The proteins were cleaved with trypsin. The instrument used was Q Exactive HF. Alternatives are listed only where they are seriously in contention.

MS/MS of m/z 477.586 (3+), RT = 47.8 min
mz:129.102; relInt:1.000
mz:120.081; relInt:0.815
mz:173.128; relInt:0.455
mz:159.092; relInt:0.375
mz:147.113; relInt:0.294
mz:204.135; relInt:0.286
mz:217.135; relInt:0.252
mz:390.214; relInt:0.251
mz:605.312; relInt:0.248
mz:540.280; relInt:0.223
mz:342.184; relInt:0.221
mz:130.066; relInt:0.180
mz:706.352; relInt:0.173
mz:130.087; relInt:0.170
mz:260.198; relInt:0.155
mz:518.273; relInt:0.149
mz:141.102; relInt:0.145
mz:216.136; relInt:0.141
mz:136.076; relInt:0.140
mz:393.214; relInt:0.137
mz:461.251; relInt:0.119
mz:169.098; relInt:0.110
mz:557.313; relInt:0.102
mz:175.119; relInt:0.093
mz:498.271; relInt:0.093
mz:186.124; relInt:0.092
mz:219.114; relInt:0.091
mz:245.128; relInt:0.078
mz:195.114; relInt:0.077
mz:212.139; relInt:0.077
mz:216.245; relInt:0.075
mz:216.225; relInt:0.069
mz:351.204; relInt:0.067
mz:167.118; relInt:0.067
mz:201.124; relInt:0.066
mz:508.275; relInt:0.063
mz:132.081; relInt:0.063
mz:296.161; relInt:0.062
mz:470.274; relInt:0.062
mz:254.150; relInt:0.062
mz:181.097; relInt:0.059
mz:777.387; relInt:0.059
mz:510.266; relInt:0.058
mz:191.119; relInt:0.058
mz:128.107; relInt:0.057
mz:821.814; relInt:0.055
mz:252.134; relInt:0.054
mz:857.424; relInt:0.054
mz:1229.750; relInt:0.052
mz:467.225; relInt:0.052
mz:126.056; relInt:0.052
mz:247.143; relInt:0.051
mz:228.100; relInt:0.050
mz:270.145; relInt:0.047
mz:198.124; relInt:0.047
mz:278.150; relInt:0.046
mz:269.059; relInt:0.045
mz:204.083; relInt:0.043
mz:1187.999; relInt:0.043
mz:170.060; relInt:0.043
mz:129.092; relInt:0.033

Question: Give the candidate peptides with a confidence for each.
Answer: SKPPFPATSGAWGK
Chance of being right: 0.99

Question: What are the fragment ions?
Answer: {"y1": 147.11, "y2": 204.14, "y3": 390.21, "y4": 461.25, "y5": 518.27, "y6": 605.31, "y7": 706.35, "y8": 777.39, "b2": 216.14, "b5": 557.31, "y1-H2O": 129.10, "y1-NH3": 130.09, "y2-H2O": 186.12, "y9-NH3": 857.42, "b2-H2O": 198.12, "b3-NH3": 296.16, "b4-NH3": 393.21, "b5-NH3": 540.28, "internal PA-CO": 141.10, "internal PP-CO": 167.12, "internal PA": 169.10, "internal PP": 195.11, "internal PF-CO": 217.14, "internal PF": 245.13, "internal PAT-H2O": 252.13, "internal PAT": 270.15, "internal PPF": 342.18, "internal KPPF": 470.27, "F immonium": 120.08, "W immonium": 159.09}

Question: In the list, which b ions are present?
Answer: b2 and b5.

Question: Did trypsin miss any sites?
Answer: It has none.

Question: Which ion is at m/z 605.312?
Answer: At m/z 605.312 the ion is y6, which denotes the last 6 residues (SGAWGK), charge 1+.